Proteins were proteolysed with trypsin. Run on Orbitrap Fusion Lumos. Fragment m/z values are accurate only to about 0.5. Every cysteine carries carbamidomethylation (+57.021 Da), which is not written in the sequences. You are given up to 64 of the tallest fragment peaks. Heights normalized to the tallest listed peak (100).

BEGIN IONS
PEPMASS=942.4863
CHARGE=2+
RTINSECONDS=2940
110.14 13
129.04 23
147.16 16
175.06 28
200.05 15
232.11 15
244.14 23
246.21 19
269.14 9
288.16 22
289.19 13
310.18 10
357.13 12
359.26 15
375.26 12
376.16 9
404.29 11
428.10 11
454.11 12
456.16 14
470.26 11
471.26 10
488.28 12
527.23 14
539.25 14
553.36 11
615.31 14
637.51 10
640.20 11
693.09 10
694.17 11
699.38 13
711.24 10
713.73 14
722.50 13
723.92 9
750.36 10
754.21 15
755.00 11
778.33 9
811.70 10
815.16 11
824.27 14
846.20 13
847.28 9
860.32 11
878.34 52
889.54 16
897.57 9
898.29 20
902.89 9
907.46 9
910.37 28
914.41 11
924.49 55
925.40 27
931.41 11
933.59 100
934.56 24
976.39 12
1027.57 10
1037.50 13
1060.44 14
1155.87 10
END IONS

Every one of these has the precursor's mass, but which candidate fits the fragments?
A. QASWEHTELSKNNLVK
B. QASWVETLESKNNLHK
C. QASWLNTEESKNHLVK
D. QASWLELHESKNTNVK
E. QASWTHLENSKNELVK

E

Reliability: almost certain
Assignments:
110.14  immonium H
129.04  y1-H2O+
147.16  y1+
200.05  b2+
246.21  y2+
269.14  b3-H2O+
359.26  y3+
456.16  b4-NH3+
470.26  y4-H2O+
488.28  y4+
694.17  b6-NH3+
711.24  b6+
824.27  b7+
878.34  y15++
931.41  y8+
933.59  parent-H2O++
1060.44  y9+